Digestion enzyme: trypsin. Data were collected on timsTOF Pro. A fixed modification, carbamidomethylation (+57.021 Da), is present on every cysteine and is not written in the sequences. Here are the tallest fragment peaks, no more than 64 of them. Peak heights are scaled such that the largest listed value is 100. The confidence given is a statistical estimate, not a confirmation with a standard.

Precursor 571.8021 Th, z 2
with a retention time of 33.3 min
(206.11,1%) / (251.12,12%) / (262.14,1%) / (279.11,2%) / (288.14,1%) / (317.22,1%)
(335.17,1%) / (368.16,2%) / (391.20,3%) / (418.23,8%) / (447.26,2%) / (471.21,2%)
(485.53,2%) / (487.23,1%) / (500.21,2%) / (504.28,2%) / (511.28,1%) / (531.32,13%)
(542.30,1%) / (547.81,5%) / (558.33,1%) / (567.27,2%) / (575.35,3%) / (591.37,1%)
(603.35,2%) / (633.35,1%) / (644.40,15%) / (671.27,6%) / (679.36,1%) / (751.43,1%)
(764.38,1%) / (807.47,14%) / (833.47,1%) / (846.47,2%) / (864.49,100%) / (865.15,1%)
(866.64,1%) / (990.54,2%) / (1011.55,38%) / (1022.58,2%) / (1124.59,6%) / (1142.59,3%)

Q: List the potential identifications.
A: MFGYLLGVDK 0.99

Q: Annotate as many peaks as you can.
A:
ion	m/z
a2	251.12
y2	262.14
b2	279.11
internal FGY	368.16
y4	418.23
internal GYLL	447.26
y5	531.32
y6	644.40
b7-H2O	764.38
y7	807.47
y8-H2O	846.47
y8	864.49
y9	1011.55
parent	1142.59

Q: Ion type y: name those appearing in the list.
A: y2, y4, y5, y6, y7, y8 and y9.

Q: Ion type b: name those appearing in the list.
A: b2.

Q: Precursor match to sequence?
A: Error in ppm: +4.8 (calculated m/z 571.7994).